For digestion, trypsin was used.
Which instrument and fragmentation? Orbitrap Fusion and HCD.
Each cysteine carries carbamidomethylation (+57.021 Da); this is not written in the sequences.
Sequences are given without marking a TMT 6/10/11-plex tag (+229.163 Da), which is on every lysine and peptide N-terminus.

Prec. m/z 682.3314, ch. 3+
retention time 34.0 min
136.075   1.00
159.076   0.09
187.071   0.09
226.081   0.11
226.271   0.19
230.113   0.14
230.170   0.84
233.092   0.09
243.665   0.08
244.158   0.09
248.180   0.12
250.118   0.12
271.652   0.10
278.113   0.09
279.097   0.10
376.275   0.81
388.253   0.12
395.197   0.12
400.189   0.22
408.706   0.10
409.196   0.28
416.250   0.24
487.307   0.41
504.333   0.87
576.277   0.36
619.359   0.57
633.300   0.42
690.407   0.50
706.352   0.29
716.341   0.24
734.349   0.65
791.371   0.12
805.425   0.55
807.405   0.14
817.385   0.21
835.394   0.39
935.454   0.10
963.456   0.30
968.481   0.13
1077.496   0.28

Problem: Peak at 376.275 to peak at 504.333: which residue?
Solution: With a residue mass of 128.059, glutamine (Q) matches the gap of 128.058.

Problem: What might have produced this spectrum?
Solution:
1) WCGTTQNYDADQK (prob. 99%)

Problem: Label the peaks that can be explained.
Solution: 376.275 y1 | 504.333 y2 | 619.359 y3 | 805.425 y5 | 968.481 y6 | 416.250 b1 | 576.277 b2 | 633.300 b3 | 734.349 b4 | 835.394 b5 | 963.456 b6 | 1077.496 b7 | 487.307 y2-NH3 | 244.158 y2-NH3^2 | 716.341 b4-H2O | 817.385 b5-H2O | 388.253 a1 | 706.352 a4 | 807.405 a5 | 935.454 a6 | 159.076 int GT | 187.071 int DA | 230.113 int TQ | 250.118 int NY-CO | 278.113 int NY | 279.097 int YD | 136.075 imm(Y) | 230.170 whole tag

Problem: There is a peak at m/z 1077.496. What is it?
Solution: m/z 1077.496: b7, the first 7 residues (WCGTTQN), charge 1+.

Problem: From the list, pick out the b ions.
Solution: b1, b2, b3, b4, b5, b6 and b7.

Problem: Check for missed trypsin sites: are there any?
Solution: None present.

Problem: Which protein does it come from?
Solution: Fibronectin (FN1, P02751), residues 445 to 457.